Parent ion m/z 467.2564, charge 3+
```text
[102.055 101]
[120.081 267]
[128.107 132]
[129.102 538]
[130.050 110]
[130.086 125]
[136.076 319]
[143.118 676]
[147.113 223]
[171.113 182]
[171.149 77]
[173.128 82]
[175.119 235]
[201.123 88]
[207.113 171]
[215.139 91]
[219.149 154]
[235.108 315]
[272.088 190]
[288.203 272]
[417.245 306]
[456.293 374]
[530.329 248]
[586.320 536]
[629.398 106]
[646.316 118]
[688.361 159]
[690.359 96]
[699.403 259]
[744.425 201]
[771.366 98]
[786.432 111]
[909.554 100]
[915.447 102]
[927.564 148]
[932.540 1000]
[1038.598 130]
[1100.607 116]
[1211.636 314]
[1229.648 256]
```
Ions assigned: {"imm E": 102.055, "a2": 143.118, "b2": 171.113, "y1": 175.119, "y2": 288.203, "y3": 417.245, "y4": 530.329, "y5": 629.398, "y6": 744.425, "b7": 771.366, "y9": 1100.607, "y10-H2O": 1211.636, "y10": 1229.648}
Best match: GLENNKDVIELR 0.99
Formula: C59H102N18O21
Calculated monoisotopic mass: 1398.7467 Da
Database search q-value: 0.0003
Residues the ladder does not order: G1-L2, N4-K6

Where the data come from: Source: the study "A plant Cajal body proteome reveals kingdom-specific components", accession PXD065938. Material from Nicotiana benthamiana was analysed. Digestion: trypsin. The peak lists were processed by MaxQuant, which moves fragments of known charge to their 1+ m/z.